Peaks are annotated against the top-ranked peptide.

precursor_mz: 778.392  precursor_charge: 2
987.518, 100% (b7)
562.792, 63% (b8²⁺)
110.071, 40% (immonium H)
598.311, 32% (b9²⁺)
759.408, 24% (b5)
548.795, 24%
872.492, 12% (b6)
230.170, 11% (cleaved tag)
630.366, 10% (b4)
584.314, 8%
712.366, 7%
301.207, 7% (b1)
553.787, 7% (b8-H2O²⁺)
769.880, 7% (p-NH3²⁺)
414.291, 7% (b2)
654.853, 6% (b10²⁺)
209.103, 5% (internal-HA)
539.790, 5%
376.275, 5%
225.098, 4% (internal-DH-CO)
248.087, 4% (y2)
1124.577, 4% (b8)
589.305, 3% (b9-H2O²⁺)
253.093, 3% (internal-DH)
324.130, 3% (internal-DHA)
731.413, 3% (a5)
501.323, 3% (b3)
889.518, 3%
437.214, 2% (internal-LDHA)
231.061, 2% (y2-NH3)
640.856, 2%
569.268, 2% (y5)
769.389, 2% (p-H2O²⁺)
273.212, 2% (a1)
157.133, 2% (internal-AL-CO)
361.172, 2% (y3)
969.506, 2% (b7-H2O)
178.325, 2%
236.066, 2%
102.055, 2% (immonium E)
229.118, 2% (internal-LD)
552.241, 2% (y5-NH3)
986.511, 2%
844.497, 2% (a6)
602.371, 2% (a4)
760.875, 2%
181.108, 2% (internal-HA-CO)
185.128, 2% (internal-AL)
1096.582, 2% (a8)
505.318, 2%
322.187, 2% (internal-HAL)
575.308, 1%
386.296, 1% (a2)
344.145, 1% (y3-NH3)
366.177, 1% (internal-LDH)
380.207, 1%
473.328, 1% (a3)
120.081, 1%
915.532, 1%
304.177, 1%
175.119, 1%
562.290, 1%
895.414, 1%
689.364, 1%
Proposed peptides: {"[TMT6plex]-AISEELDHALND": 0.99}
Molecular formula: C63[13C]4H107N16[15N]O25; Matched intensity: 84%; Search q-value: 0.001; Taxon: Mus musculus

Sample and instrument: In terms of species, the sample is from Mus musculus. The sample: strain: C57BL/6J; material: quadriceps muscle; extract: TiO2 phosphopeptide enrichment (acetyl-lysine flow-through); sex: female; mixed groups: young, aged, aged + Corylin, pooled reference. Proteins were proteolysed with trypsin. The instrument in this experiment was Orbitrap Fusion Lumos.